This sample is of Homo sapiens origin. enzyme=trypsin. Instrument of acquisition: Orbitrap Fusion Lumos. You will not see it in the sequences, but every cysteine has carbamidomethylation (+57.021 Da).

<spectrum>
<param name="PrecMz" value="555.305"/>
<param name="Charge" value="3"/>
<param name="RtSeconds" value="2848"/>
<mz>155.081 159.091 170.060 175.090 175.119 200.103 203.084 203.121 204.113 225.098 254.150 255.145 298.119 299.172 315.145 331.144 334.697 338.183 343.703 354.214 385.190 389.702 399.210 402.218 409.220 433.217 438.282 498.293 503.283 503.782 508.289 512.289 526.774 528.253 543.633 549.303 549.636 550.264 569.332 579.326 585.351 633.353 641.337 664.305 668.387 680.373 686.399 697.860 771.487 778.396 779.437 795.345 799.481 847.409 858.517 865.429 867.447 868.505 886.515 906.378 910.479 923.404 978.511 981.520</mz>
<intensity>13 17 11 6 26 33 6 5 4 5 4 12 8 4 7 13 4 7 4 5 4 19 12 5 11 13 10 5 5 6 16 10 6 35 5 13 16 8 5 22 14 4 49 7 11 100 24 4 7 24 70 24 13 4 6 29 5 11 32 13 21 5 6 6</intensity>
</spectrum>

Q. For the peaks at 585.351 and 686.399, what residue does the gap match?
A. Difference 101.048, in line with threonine (T) (residue mass 101.048).

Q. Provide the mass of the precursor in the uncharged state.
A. Applying (m/z − 1.00728) × 3 yields 1662.893 Da.

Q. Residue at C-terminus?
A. That is arginine (R).

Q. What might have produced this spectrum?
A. RLPAFTLSHLESHR
Confidence: very high

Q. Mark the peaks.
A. 175.12 [y1]; 399.21 [y3]; 528.25 [y4]; 641.34 [y5]; 778.40 [y6]; 389.70 [y6^2]; 865.43 [y7]; 433.22 [y7^2]; 978.51 [y8]; 697.86 [y12^2]; 438.28 [b4]; 585.35 [b5]; 686.40 [b6]; 343.70 [b6^2]; 799.48 [b7]; 886.52 [b8]; 512.29 [b9^2]; 633.35 [b11^2]; 847.41 [y7-H2O]; 668.39 [b6-H2O]; 334.70 [b6-H2O^2]; 868.51 [b8-H2O]; 503.28 [b9-H2O^2]; 503.78 [b9-NH3^2]; 771.49 [a7]; 858.52 [a8]; 549.30 [prec-H2O^3]; 549.64 [prec-NH3^3]; 225.10 [internal SH]; 338.18 [internal LSH]
Probably co-isolated: WQMNPYDR (2+, m/z 555.24): 315.15 [b2]; 550.26 [y4]; 664.31 [y5]; 795.35 [y6]; 923.40 [y7]